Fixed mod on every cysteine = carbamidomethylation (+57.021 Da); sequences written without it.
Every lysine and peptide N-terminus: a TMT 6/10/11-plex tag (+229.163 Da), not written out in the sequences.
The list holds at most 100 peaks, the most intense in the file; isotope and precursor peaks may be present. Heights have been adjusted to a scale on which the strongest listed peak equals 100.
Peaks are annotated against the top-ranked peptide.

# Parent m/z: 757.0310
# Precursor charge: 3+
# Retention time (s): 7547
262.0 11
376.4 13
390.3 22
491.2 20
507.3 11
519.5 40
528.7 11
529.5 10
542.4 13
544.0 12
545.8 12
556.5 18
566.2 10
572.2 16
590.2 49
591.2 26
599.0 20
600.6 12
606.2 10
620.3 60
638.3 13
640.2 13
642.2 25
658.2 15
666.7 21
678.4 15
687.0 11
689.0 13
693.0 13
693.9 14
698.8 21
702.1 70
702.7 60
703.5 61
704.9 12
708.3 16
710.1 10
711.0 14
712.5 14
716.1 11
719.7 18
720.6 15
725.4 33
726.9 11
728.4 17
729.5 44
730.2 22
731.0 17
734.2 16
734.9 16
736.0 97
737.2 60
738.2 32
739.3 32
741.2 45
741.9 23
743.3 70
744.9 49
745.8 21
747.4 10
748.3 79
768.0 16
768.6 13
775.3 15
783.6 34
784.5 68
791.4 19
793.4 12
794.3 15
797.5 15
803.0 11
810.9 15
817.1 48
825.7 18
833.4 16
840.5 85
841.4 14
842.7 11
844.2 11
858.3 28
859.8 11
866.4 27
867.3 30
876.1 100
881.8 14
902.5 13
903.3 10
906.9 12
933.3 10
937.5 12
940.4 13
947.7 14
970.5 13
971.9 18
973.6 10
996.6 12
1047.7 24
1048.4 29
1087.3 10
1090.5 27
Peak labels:
390.3	y3
519.5	y4
590.2	y5
703.5	y6
866.4	y7
937.5	y8
729.5	b5
702.7	b11++
840.5	b13++
876.1	b14++
Possible sequences:
- MPAISDQDMNAYLAEQSR (0.90)
Mods: only the fixed ones | Error: -0.3 ppm | Bonds covered: 7 of 17 | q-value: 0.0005 | Residues the ladder does not order: M1-S5, D6-N10, Q16-R18

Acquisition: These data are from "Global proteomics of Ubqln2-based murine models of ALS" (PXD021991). Species in the dataset: Homo sapiens and Mus musculus. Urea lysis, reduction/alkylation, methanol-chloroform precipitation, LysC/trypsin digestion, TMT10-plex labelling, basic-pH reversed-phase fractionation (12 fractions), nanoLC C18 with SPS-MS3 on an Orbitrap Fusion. Experimental condition: material: hippocampus; tmt channels: Ubqln2 knockout and wild type littermates mixed; method: TMT10-plex SPS-MS3, Orbitrap Fusion; fraction: 4. Digestion of the proteins employed trypsin. Method used for fragmentation: CID. MS2 resolution: low (0.5 m/z tolerance).